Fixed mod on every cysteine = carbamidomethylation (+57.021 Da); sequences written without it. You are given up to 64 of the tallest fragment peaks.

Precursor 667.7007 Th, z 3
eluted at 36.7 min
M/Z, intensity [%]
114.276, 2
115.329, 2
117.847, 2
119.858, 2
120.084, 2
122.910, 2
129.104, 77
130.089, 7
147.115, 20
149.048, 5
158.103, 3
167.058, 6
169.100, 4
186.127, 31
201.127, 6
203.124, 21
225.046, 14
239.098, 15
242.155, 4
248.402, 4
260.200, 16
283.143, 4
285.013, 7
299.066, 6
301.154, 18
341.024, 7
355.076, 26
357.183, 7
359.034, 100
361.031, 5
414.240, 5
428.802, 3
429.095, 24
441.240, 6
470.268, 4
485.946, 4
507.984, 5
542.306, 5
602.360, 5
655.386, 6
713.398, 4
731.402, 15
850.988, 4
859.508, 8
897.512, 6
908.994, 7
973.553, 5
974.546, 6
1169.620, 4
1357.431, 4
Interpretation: GKDLQLLEMNKENEVLK
Match probability: 99%
Precursor mass error: +9.5 ppm
Residues the ladder does not order: G1-K2, L7-E8, N13-V15
Peak identities: y1-H2O = 129.10, y1-NH3 = 130.09, y1 = 147.12, b2-NH3 = 169.10, b2 = 186.13, y2 = 260.20, b3-H2O = 283.14, b3 = 301.15, internal DLQ = 357.18, b4 = 414.24, internal DLQL = 470.27, b5 = 542.31, y5 = 602.36, b6 = 655.39, y6-H2O = 713.40, y6 = 731.40, y7 = 859.51, b8 = 897.51, y8 = 973.55

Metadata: The biological material was derived from Homo sapiens. Peptides were generated by digestion with trypsin. Which fragmentation method? HCD.